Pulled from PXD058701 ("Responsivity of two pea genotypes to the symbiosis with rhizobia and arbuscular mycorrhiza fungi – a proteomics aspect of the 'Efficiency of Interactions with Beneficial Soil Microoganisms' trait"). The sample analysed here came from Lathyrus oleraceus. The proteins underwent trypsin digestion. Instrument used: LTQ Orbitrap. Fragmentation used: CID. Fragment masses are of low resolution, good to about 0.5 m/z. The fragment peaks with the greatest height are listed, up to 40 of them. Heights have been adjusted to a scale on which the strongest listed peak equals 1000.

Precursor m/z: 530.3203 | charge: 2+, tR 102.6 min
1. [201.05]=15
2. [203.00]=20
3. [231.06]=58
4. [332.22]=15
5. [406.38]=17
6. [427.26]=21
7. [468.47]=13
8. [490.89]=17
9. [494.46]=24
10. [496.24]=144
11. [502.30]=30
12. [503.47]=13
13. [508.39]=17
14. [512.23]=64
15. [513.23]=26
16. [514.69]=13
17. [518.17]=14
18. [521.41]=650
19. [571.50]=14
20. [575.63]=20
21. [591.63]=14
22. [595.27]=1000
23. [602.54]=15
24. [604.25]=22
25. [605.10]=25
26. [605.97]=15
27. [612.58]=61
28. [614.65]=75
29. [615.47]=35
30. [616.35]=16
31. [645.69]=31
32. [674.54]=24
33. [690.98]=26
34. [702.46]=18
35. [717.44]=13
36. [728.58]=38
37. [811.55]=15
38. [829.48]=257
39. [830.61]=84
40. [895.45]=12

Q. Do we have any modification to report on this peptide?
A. None to report.

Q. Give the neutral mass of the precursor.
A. The value is 1058.626 Da, the product of (m/z − 1.00728) and 2.

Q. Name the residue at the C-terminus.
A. Residue: lysine (K).

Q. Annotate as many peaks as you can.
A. y4 (502.30), y6 (728.58), y7 (829.48), b2 (231.06), b4-H2O (427.26), a2 (203.00), prec-H2O++ (521.41), y4 M+1 (503.47), y7 M+1 (830.61)

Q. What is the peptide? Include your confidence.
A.
1. TETLLELLK (98%)

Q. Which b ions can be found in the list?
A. b2.

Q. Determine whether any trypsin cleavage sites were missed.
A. No, none.